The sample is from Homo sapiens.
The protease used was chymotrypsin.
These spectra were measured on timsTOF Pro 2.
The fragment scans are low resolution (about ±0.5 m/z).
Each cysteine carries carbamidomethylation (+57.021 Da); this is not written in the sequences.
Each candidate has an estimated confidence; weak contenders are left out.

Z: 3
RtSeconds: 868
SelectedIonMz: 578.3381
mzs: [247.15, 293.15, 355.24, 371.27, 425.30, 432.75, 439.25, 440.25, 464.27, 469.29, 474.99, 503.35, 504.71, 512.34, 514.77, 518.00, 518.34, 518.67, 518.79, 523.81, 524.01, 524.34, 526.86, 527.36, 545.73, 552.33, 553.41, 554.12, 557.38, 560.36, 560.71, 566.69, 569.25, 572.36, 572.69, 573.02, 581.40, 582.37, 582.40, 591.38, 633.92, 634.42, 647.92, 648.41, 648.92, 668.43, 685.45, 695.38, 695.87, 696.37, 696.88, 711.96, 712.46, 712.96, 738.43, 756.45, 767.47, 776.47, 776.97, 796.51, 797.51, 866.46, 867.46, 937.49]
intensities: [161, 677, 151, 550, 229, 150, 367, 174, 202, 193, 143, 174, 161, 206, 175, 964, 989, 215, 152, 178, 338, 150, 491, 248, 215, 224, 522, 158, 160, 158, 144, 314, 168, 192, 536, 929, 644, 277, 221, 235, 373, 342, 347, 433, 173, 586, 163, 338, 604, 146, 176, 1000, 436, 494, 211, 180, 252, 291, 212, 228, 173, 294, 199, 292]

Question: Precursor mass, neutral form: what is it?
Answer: With 1.00728 as the proton mass, (m/z − 1.00728) × 3 = 1731.992 Da.

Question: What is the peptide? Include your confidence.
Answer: TRIPISKAGKEIKEY, near certain, 99%

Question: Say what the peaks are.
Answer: 711.96 b13++, 518.00 b14+++ or b10-H2O++, 581.40 b5, 668.43 b6, 371.27 b3, 572.69 parent-H2O+++, 526.86 b10++, 439.25 y3, 647.92 b12++, 866.46 y7, 937.49 y8, 776.47 b14++, 582.37 b5 13C, 767.47 b14-H2O++, 591.38 b11++, 796.51 b7, 552.33 y4, 738.43 y13++, 469.29 y8++